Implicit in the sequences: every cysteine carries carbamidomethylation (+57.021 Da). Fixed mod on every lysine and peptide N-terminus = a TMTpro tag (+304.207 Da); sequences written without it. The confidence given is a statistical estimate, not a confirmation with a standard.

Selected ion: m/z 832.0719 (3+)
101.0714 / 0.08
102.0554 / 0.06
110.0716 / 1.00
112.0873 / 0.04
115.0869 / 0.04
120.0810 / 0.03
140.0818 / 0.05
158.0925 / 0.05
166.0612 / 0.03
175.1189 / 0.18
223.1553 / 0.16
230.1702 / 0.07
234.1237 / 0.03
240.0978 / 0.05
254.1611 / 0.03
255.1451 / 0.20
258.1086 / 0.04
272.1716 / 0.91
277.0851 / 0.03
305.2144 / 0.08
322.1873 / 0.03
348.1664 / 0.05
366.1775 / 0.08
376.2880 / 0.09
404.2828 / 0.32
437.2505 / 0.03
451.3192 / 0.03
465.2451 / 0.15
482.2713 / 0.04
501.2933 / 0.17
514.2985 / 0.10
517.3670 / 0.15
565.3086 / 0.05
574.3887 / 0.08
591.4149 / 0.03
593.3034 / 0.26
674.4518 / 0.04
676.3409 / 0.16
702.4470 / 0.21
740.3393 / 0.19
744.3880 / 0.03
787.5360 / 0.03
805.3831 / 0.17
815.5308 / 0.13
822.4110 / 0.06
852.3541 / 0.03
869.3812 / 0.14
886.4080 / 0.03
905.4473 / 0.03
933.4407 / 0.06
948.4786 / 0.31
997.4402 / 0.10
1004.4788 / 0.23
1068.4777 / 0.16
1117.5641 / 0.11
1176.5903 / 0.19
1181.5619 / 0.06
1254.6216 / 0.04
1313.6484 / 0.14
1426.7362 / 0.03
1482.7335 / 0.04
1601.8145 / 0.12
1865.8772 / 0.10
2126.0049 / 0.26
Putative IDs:
1. CQM[Oxidation]EQALHLDFGTELEPR 99%
Modified residues: oxidation on M3
Formula: C100[13C]7H169N27[15N]2O35S2
Calculated monoisotopic mass: 2493.1953 Da
Precursor mass error: -0.6 ppm
Matched intensity: 71%
Bond coverage: 13 of 17
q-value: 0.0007
Species: Homo sapiens
Labelled peaks: Q immonium 101.07; E immonium 102.06; H immonium 110.07; R-NH3 immonium 112.09; F immonium 120.08; y1-NH3 158.09; y1 175.12; int EQ-H2O 240.10; y2-H2O 254.16; y2-NH3 255.15; int EQ 258.11; y2 272.17; int M[Oxidation]E 277.09; whole tag 305.21; int ALH 322.19; int HLD 366.18; a1 437.25; b1 465.25; y4 514.30; a2 565.31; b2 593.30; b3-CH4SO 676.34; b3 740.34; y6 744.39; b4-CH4SO 805.38; b4-NH3 852.35; b4 869.38; b5-CH4SO 933.44; y8 948.48; b5 997.44; b6-CH4SO 1004.48; b6 1068.48; b7-CH4SO 1117.56; y10 1176.59; b7 1181.56; b8-CH4SO 1254.62; y11 1313.65; y12 1426.74; b10-CH4SO 1482.73

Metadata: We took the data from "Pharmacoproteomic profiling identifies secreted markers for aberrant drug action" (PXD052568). The sample was taken from Homo sapiens. Sample conditions: strain: HepaRG. Protease: trypsin.